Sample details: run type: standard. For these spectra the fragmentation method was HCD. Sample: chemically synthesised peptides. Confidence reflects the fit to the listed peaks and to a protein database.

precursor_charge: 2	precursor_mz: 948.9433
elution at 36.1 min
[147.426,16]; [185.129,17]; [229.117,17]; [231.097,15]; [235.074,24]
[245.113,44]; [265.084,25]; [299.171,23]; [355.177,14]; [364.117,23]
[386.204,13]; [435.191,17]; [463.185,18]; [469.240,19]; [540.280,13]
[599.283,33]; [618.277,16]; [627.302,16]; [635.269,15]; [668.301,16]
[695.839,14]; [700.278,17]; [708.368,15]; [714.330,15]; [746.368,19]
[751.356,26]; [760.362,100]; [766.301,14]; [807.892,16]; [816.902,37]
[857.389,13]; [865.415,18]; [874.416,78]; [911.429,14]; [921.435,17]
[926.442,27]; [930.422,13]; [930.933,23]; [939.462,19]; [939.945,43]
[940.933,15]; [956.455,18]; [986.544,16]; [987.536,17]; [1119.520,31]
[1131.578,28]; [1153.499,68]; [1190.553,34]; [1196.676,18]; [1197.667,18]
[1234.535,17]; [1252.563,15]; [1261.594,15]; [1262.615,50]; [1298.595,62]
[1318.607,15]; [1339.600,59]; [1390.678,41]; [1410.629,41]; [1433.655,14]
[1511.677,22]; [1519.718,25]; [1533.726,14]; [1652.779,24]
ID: LANSTASVSRGSMQELDM
Chance of being right: 0.99
Mods: none
Formula: C75H129N23O30S2
Calculated monoisotopic mass: 1895.8717 Da
Precursor error: +0.2 ppm
Matched intensity: 54%
Order not shown by the fragments: L1-A2, S9-S12
Peak identities: 185.13 b2; 229.12 int. LD; 265.08 y2; 299.17 b3; 386.20 b4; 469.24 b5-H2O; 540.28 b6-H2O; 618.28 y11-NH3(2+); 627.30 b7-H2O; 635.27 y5; 695.84 b14(2+); 751.36 b15-H2O(2+); 760.36 b15(2+); 766.30 y6; 807.89 b16-H2O(2+); 816.90 b16(2+); 865.42 b17-H2O(2+); 874.42 b17(2+); 939.95 parent-H2O(2+); 1131.58 b12; 1153.50 y10; 1252.56 y11; 1262.62 b13; 1339.60 y12; 1390.68 b14; 1410.63 y13; 1511.68 y14; 1519.72 b15